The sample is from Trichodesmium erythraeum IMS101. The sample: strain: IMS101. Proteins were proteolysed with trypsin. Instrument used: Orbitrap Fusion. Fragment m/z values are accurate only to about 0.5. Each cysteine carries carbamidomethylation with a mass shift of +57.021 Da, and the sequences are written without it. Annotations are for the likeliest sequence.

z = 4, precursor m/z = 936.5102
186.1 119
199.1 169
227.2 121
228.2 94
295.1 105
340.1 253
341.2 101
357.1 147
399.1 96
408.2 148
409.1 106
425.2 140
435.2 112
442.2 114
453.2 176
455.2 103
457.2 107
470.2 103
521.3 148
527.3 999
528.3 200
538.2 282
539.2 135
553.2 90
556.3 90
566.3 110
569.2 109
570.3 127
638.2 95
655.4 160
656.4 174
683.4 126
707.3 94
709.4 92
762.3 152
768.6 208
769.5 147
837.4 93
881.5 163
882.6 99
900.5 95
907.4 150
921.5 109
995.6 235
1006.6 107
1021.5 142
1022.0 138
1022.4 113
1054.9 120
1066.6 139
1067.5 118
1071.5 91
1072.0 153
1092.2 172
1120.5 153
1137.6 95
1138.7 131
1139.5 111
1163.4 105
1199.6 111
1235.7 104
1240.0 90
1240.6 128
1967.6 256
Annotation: 527.3 = y5; 655.4 = y6; 768.6 = y7; 881.5 = y8; 995.6 = y9; 1066.6 = y10; 1137.6 = y11; 1021.5 = y21(2+); 1071.5 = y22(2+); 1240.0 = y25(2+); 186.1 = b2; 357.1 = b4; 470.2 = b5; 1235.7 = y12-17; 340.1 = b4-17; 453.2 = b5-17; 566.3 = b6-17; 1006.6 = b10-17; 442.2 = a5; 528.3 = y5 13C; 882.6 = y8 13C; 1067.5 = y10 13C
Sequences that fit:
1. ANGNIILVIDEIHTVVGAGAIEGSM[Oxidation]DAANILKPALAR, very likely
Mods: oxidation on M25; Bonds covered: 13 of 36; Measured neutral mass: 3742.012 Da